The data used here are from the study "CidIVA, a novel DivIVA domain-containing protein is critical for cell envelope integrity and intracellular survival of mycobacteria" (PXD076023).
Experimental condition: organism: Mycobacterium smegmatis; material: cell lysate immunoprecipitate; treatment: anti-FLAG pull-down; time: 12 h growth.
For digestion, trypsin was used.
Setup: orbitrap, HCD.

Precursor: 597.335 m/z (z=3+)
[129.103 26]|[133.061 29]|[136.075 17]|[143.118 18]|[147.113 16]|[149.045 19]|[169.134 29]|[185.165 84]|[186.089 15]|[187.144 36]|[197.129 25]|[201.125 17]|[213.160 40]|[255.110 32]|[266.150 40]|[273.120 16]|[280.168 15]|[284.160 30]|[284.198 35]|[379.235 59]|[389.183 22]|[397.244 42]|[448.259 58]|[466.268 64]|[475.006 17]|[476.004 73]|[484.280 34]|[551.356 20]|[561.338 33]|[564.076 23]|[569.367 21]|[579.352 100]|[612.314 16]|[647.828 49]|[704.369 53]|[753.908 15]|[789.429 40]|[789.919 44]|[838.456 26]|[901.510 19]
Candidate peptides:
  LVAVIAEQQHDQLGLR (90%)
Calculated monoisotopic mass: 1788.9846 Da | Matched intensity: 26% | Order taken from the database: L1-V2, E7-Q9, H10-R16
Assigned peaks: 185.17: a2, 213.16: b2, 284.20: b3, 612.31: y10++, 647.83: y11++, 704.37: y12++, 753.91: y13++, 789.43: y14++, 838.46: y7